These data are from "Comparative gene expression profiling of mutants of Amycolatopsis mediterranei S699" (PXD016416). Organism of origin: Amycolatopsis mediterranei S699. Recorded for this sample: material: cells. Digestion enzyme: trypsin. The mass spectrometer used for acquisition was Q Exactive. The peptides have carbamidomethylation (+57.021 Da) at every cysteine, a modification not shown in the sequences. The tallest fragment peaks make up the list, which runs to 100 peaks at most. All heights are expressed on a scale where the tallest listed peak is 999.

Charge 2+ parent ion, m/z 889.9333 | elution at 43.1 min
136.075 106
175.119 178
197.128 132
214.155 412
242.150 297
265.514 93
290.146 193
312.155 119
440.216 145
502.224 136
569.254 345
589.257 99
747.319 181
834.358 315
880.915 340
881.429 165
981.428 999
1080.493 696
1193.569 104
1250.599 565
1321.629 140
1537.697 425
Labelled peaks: 175.12 (y1); 290.15 (y2); 502.22 (y4); 589.26 (y5); 747.32 (y7); 834.36 (y8); 981.43 (y9); 1080.49 (y10); 1193.57 (y11); 1250.60 (y12); 1321.63 (y13); 1537.70 (y15); 242.15 (b2); 312.16 (b3-NH3); 440.22 (b4-H2O); 569.25 (b6-NH3); 214.16 (a2); 880.92 (parent-H2O++)
ID: QLSEAGLVFSGTSPDDR
Posterior probability: 99%
Next best: nothing close
Molecular formula: C75H119N21O29
Monoisotopic mass: 1777.8483 Da
Error: +2.1 ppm
Bond coverage: 12 of 16
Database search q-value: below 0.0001
Organism: Amycolatopsis mediterranei